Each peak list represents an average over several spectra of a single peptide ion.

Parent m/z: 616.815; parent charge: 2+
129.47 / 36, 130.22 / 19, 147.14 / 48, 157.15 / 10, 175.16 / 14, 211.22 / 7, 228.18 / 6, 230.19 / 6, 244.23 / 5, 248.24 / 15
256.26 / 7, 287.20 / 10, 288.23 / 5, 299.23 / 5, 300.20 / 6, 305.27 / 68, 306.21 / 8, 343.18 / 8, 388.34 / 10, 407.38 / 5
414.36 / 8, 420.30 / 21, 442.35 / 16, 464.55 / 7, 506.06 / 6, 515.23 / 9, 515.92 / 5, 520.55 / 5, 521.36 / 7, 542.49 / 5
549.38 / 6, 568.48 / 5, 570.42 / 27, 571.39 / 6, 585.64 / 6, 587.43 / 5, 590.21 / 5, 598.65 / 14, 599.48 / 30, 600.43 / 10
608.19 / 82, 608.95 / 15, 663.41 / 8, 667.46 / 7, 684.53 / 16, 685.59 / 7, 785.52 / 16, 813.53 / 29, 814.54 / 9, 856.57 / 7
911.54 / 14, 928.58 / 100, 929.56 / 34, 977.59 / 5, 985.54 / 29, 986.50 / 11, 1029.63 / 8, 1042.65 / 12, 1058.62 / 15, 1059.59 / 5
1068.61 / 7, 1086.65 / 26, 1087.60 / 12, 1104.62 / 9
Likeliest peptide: RVSVQNEDGTK
Probability: 99%
PTMs: none; Molecular formula: C49H85N17O20; Calculated mass: 1231.6157 Da; Intensity explained: 72%; Residues the ladder does not order: R1-V2
Fragment ions: y1 +K = 147.14, y2 +T = 248.24, y3 +G = 305.27, y4 +D = 420.30, y5 +E = 549.38, y6 +N = 663.41, y9 +SVQ = 977.59, b2 +RV = 256.26, b3 +S = 343.18, b4 +V = 442.35, b5 +Q = 570.42, b6 +N = 684.53, b7 +E = 813.53, b8 +D = 928.58, b9 +G = 985.54, b10 +T = 1086.65, y1-NH3 = 130.22, y2-H2O = 230.19, y3-H2O = 287.20, b6-NH3 = 667.46, b8-NH3 = 911.54, b10-H2O = 1068.61, a2 = 228.18, a4 = 414.36, a5 = 542.49, a7 = 785.52, y10-H2O or a10 = 1058.62, precursor-H2O++ = 608.19, b5 isotope = 571.39, b6 isotope = 685.59, b7 isotope = 814.54, b8 isotope = 929.56, b9 isotope = 986.50, b10 isotope = 1087.60

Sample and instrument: The sample was prepared from Zea mays. The spectra were recorded with HCD fragmentation. Fragment tolerance: 0.5 m/z.